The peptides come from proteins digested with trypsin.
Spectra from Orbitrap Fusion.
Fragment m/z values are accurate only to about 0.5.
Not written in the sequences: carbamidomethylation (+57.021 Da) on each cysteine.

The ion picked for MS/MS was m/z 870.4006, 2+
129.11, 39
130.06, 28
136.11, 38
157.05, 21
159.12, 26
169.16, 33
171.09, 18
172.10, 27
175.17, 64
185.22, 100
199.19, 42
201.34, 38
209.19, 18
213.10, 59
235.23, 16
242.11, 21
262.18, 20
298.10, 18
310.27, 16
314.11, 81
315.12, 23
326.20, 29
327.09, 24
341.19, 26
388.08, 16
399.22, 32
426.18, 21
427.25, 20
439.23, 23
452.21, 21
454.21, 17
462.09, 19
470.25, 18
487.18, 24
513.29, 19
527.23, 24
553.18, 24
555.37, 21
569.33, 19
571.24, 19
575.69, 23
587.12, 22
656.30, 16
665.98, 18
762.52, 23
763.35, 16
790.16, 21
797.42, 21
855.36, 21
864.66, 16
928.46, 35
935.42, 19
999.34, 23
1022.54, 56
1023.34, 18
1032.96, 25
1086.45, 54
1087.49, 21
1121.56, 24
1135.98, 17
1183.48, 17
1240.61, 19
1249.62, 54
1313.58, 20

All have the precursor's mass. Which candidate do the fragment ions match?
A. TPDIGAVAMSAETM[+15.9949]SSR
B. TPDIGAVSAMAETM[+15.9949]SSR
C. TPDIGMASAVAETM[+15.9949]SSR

B
Compare the matched b and y ions: 9 for A, 11 for B and 7 for C.

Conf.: 0.90
Lower-ranked matches: TPDIGAVSAM[+15.9949]AETMSSR (confidence 0.10)
Fragment matches, assuming the first:
| m/z | ion |
|---|---|
| 314.11 | b3 |
| 175.17 | y1 |
| 1086.45 | y10 |
| 199.19 | b2 |
| 928.46 | y8 |
| 399.22 | a4 |
| 527.23 | a6 |
| 999.34 | y9 |
| 1087.49 | y10 iso1 |
| 555.37 | b6 |
| 797.42 | y7 |
| 157.05 | y1-H2O |
| 262.18 | y2 |
| 1313.58 | y13 |
| 427.25 | b4 |
| 171.09 | a2 |